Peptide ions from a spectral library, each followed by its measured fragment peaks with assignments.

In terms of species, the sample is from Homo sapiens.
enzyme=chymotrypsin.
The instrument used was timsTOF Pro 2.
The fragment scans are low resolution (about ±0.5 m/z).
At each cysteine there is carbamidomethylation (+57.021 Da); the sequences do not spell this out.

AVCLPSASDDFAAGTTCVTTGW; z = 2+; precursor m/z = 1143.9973
331.17  31% "b3",
342.22  19%,
353.26  12%,
361.18  11%,
363.20  32% "y3",
385.27  100%,
404.18  18%,
444.26  31% "b4",
445.22  16%,
484.34  11%,
515.20  24%,
586.33  12%,
625.33  12%,
641.37  13%,
685.30  13%,
699.36  24% "b7",
716.72  19%,
723.35  26% "y6",
738.05  20%,
756.74  16%,
785.72  12%,
798.85  13%,
809.77  13%,
824.36  12% "y7",
827.37  12%,
828.70  12%,
861.34  15%,
872.30  17%,
879.80  12%,
901.41  17% "b9",
921.27  11%,
926.41  16%,
931.85  16%,
951.40  37%,
953.94  15%,
982.43  18% "y9",
984.75  11%,
988.40  12% "a10",
991.39  12%,
995.42  12%,
996.44  12%,
1004.43  38%,
1005.43  23%,
1008.48  19%,
1013.94  13%,
1016.42  21% "b10",
1024.93  13%,
1037.26  11%,
1041.91  16%,
1051.36  17%,
1053.44  27% "y10",
1064.48  16%,
1078.47  16%,
1133.93  12%,
1134.98  36% "parent-18(2+)",
1135.03  13%,
1135.47  16%,
1137.50  16%,
1146.48  15%,
1163.47  11% "b11",
1235.52  19%,
1282.46  11%,
1305.55  17% "b13",
1306.55  16% "b13 isotope"
How sure: very strong

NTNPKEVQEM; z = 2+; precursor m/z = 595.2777
213.12  11%,
261.12  54% "y2-18",
279.13  17% "y2",
297.73  11%,
372.16  16%,
389.18  13% "y3-18",
439.24  12%,
442.27  12%,
443.21  12%,
446.26  15%,
447.25  33%,
447.76  22%,
454.77  16%,
485.30  17%,
501.78  11%,
512.77  21%,
513.94  11%,
521.26  11%,
521.28  11%,
532.96  16%,
544.58  11%,
545.67  11%,
568.33  16%,
569.29  11%,
578.28  30%,
582.34  42%,
583.35  15%,
586.30  16% "parent-18(2+)",
586.79  35%,
591.83  11%,
656.43  14%,
666.33  26% "b6-18",
679.36  23%,
681.35  11%,
684.35  24% "b6",
684.40  13%,
685.35  14%,
696.38  16%,
708.68  17%,
708.69  15%,
709.40  19%,
711.38  48%,
712.38  13%,
746.36  12% "y6-17",
763.38  15% "y6",
766.39  11% "b7-17",
767.38  12%,
783.41  68% "b7",
784.40  32% "b7 isotope",
785.42  13%,
790.92  11%,
797.42  23%,
808.41  14%,
825.42  14%,
843.40  13% "y7-17",
860.42  100% "y7",
861.42  44% "y7 isotope",
894.43  36% "b8-17",
911.46  92% "b8",
912.46  56% "b8 isotope",
974.46  66% "y8",
975.45  23% "y8 isotope",
1040.49  36% "b9",
1041.49  17% "b9 isotope"
How sure: very strong

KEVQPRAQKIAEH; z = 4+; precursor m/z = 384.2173
267.14  28% "y2-18",
276.17  11%,
283.20  15%,
296.22  13%,
321.15  19%,
321.20  12%,
325.24  12%,
336.26  13%,
356.19  100% "y3",
357.25  14%,
361.23  16%,
366.16  11%,
376.97  12%,
380.50  17%,
380.52  12%,
404.62  22%,
405.27  13% "b7(2+)",
441.05  15%,
446.77  12%,
447.25  12%,
454.31  11%,
456.32  12%,
460.78  12%,
468.27  15%,
469.27  21%,
469.30  26% "y4",
472.31  18%,
473.84  12%,
474.34  13%,
507.01  11%,
516.83  17%,
522.36  43%,
525.32  86% "y9(2+)",
525.83  53%,
526.33  17%,
564.35  33% "b5-18",
565.35  24%,
572.33  14%,
581.33  47%,
581.37  88%,
582.38  25%,
589.85  18%,
597.35  24% "y5",
638.87  14% "y11(2+)",
644.42  12%,
675.38  13%,
681.41  18%,
690.43  12%,
692.40  24%,
697.42  13%,
698.41  17%,
709.43  39%,
727.43  11%,
782.45  12%,
791.42  12%,
808.48  26%,
809.43  11%,
809.50  18%,
826.46  39%,
894.52  30%,
937.52  40% "b8",
939.52  12%,
947.50  13%,
948.50  11%
How sure: very strong